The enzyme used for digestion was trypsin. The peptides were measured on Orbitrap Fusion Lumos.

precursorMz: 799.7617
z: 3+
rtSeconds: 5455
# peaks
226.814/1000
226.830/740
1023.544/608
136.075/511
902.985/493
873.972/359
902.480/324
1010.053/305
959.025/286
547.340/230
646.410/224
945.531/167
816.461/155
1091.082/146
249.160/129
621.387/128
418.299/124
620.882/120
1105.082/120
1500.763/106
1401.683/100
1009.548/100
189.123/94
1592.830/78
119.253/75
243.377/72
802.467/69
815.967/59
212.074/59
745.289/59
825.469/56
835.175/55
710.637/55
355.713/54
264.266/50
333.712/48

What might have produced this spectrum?
(tmtpro)-IEVPEVLRPYMN(deam)GLEYIG (confidence 0.98)

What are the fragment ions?
136.075 = immonium Y, 189.123 = y(2), 418.299 = b(1), 547.340 = b(2), 620.882 = b(8)^2+, 621.387 = b(8)^2+ 13C, 646.410 = b(3), 816.461 = b(11)^2+, 873.972 = b(12)^2+, 902.480 = b(13)^2+, 902.985 = b(13)^2+ 13C, 959.025 = b(14)^2+, 1023.544 = b(15)^2+, 1105.082 = b(16)^2+

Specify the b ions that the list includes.
b1, b2, b3, b8, b11, b12, b13, b14, b15 and b16.

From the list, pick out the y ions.
y2.

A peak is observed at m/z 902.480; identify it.
The ion observed at m/z 902.480 is b(13)^2+. It represents the first 13 residues (IEVPEVLRPYMNG), charge 2+.